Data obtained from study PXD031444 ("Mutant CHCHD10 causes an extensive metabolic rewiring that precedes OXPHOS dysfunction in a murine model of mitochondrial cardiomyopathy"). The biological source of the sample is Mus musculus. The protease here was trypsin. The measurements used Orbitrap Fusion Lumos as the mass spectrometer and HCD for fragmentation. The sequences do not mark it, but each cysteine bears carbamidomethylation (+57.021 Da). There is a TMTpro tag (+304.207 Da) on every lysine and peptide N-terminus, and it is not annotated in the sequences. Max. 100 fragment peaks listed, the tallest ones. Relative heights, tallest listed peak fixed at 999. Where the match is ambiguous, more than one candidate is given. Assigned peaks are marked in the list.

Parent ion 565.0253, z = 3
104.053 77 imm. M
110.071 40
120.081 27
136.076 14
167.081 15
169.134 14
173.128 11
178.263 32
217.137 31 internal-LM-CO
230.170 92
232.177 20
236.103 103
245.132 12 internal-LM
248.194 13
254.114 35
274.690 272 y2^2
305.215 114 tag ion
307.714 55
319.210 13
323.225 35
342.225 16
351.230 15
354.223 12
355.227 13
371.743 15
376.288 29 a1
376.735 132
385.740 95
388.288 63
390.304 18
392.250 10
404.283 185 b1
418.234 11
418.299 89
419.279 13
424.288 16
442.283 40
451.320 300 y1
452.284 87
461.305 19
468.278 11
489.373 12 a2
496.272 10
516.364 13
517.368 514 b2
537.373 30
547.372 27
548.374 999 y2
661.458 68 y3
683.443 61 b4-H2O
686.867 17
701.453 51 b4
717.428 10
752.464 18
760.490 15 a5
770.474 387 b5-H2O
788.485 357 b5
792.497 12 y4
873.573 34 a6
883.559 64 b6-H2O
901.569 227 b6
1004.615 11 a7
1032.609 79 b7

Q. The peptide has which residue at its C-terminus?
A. K = lysine.

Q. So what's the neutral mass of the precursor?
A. 1692.054 Da, the result of (m/z minus 1.00728) times 3.

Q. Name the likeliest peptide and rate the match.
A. VLPSSLMLPK
Confidence: almost certain